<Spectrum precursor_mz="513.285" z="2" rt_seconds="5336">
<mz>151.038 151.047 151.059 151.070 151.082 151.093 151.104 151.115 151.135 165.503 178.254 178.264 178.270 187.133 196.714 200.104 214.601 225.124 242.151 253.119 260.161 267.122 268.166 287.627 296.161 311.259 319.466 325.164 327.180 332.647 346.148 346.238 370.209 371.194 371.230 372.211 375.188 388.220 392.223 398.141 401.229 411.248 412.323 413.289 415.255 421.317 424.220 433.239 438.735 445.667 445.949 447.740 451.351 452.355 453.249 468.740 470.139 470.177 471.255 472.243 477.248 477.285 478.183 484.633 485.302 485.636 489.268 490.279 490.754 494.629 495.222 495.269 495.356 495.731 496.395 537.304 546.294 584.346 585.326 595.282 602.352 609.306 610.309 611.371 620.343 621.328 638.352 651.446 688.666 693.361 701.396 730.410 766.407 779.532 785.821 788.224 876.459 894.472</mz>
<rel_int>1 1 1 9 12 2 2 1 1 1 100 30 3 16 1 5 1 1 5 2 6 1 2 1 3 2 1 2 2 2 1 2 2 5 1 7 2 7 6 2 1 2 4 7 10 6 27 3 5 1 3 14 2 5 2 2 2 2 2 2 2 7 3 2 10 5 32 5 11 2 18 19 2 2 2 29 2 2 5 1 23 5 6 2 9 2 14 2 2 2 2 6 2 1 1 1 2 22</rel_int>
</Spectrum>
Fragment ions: 225.124 -> b2, 242.151 -> y2-H2O, 260.161 -> y2, 268.166 -> a3, 296.161 -> b3, 370.209 -> y3-H2O, 371.194 -> y3-NH3, 388.220 -> y3, 424.220 -> b4, 471.255 -> y4-H2O, 472.243 -> y4-NH3, 489.268 -> y4, 537.304 -> b5, 584.346 -> y5-H2O, 585.326 -> y5-NH3, 602.352 -> y5, 620.343 -> b6-H2O, 621.328 -> b6-NH3, 638.352 -> b6, 730.410 -> y6, 766.407 -> b7, 876.459 -> b8-H2O, 894.472 -> b8
Best match: [-17.0265]-QLAQLTQQL (0.99)
Modified residues: cyclisation to pyroglutamate on the N-terminus
Chemical formula: C45H76N12O15
Calculated mass: 1024.5553 Da
Intensity explained: 34%
Cleavages seen: 7 of 8
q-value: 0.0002
Source protein: Coiled-coil domain-containing protein 107 (CCDC107, Q8WV48)
Protein positions: 109-117

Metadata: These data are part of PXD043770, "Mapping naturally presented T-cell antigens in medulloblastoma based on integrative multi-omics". Source species: Homo sapiens. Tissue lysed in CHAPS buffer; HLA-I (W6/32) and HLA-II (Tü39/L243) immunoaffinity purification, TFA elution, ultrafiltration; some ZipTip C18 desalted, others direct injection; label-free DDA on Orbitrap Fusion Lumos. Sample details: material: brain tumor tissue; clinical group: medulloblastoma; extract: HLA class I immunoprecipitation (W6/32). Digestion protocol: none (no protease). Measured on Orbitrap Fusion Lumos (CID).